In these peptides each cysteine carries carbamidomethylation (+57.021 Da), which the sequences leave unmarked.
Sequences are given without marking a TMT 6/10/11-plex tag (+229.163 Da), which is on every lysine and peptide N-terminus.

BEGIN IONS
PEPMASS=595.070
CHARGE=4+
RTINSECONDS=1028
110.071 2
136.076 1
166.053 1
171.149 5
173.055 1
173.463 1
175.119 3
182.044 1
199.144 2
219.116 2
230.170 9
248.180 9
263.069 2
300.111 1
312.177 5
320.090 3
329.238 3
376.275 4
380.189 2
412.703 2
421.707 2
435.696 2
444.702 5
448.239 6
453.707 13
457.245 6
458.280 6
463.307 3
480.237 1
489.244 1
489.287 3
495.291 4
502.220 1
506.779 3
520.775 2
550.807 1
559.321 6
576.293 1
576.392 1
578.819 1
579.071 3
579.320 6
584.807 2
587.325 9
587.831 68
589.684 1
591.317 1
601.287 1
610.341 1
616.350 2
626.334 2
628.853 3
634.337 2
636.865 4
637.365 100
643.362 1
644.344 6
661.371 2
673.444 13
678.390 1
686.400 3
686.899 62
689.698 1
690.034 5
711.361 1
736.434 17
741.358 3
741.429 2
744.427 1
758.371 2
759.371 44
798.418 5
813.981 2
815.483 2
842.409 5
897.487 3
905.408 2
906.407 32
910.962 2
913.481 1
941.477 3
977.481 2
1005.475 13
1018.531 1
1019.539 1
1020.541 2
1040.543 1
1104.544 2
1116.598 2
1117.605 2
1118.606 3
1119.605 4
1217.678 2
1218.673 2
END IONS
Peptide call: VEEGDM(ox)VVVGQCRPLSK (0.99)
Modifications: oxidation on M6 | Elemental formula: C95[13C]8H175N25[15N]2O32S2 | Monoisotopic mass: 2376.2547 Da | Matched intensity: 76% | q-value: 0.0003 | Organism: Chaetomium thermophilum | Order taken from the database: C12-R13
Marked peaks:
171.149 → int. VV-CO
173.055 → int. GD
199.144 → int. VV
230.170 → cleaved tag
263.069 → int. DM(ox)
320.090 → int. GDM(ox)
329.238 → b1
376.275 → y1
458.280 → b2
463.307 → y2
495.291 → y6^2+
502.220 → int. GQCR
550.807 → y7-NH3^2+
559.321 → y7^2+
576.392 → y3
579.071 → precursor-CH4SO^4+
579.320 → y8-NH3^2+
587.325 → b3
587.831 → y8^2+
616.350 → a4
626.334 → b4-H2O
628.853 → y9-NH3^2+
637.365 → y9^2+
644.344 → b4
673.444 → y4
678.390 → y10-NH3^2+
686.899 → y10^2+
736.434 → y11^2+
741.358 → b5-H2O
759.371 → b5
842.409 → b6-CH4SO
906.407 → b6
941.477 → b7-CH4SO
977.481 → a7
1005.475 → b7
1040.543 → b8-CH4SO
1104.544 → b8

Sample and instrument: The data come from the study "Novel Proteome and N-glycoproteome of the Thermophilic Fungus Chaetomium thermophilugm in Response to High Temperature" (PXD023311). The sample was prepared from Thermochaetoides thermophila. Peptides were produced with trypsin as the protease. The fragmentation method was HCD, and the measurements were made on Q Exactive Plus.